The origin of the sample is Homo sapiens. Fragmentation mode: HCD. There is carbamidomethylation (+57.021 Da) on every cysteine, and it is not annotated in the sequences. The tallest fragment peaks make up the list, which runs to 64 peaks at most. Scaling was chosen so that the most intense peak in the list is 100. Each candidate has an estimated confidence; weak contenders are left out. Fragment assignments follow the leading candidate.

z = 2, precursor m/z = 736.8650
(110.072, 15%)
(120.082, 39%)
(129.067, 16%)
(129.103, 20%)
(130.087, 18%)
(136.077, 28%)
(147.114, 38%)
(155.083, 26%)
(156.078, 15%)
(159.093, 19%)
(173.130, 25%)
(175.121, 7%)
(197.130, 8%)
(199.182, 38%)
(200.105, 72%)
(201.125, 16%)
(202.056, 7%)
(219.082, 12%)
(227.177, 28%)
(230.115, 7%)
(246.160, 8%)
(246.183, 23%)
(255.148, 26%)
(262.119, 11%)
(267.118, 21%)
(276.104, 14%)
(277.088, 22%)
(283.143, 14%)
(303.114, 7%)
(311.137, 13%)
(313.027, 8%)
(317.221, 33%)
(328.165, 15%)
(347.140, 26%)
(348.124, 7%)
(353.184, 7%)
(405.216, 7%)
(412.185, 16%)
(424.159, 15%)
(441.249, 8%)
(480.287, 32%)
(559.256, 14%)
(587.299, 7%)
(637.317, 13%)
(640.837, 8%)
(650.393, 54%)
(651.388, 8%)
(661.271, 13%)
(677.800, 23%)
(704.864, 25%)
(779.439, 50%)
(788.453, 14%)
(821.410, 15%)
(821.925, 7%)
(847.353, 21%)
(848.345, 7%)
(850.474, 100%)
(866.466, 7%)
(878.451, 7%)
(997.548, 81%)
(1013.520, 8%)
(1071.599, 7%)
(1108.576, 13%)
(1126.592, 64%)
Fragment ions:
147.114 → y1 +K
246.183 → y2 +V
317.221 → y3 +A
480.287 → y4 +Y
650.393 → y6 +GL
779.439 → y7 +E
850.474 → y8 +A
997.548 → y9 +F
1126.592 → y10 +E
637.317 → y11^2 +M(+15.99)
129.067 → b2 +AG
200.105 → b3 +A
347.140 → b4 +M(+15.99)
129.103 → y1-H2O
130.087 → y1-NH3
1108.576 → y10-H2O
283.143 → b4-CH4SO
412.185 → b5-CH4SO
559.256 → b6-CH4SO
704.864 → precursor-CH4SO^2
219.082 → internal AM(+15.99)
276.104 → internal GAM(+15.99)
277.088 → internal M(+15.99)E
348.124 → internal AM(+15.99)E
405.216 → internal GLYA
424.159 → internal M(+15.99)EF
120.082 → imm F
136.077 → imm Y
Call: AGAM(+15.99)EFAEGLYAVK
Estimated probability: 99%
Close rivals: none close
Modified residues: oxidation on M4 | Error: +9.3 ppm | Explained intensity: 64% | Backbone bonds with an ion: 11 of 13 | Order not shown by the fragments: A1-G2, G9-L10